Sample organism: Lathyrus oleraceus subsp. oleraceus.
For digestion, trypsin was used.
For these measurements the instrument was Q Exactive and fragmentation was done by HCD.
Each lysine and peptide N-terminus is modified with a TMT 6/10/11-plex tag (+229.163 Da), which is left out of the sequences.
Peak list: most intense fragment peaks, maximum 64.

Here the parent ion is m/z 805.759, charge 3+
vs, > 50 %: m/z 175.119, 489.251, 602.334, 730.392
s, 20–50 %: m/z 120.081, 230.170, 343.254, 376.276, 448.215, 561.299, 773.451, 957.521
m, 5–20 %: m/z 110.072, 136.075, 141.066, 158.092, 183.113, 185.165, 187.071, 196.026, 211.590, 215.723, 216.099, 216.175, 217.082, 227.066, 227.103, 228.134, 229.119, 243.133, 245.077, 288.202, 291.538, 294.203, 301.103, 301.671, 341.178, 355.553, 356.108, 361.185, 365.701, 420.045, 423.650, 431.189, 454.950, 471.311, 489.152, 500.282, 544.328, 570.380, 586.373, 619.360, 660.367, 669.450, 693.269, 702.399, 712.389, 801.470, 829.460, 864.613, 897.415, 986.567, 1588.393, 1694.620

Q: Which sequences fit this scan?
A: SGDIQVQVEDENVLVISGER (confidence 99%)

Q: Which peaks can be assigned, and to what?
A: y1 = 175.12; y3 = 361.19; y4 = 448.22; y5 = 561.30; y6 = 660.37; y7 = 773.45; y9 = 986.57; b3 = 489.25; b4 = 602.33; b5 = 730.39; b6 = 829.46; b7 = 957.52; y1-NH3 = 158.09; y4-NH3 = 431.19; y4-NH3++ = 216.10; b5-H2O = 712.39; a5 = 702.40; a6 = 801.47; int. GE = 187.07; int. ED-CO = 217.08; int. ED-H2O = 227.07; int. QV = 228.13; int. DI = 229.12; int. ED = 245.08; tag ion = 230.17

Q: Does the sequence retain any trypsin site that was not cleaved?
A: It has none.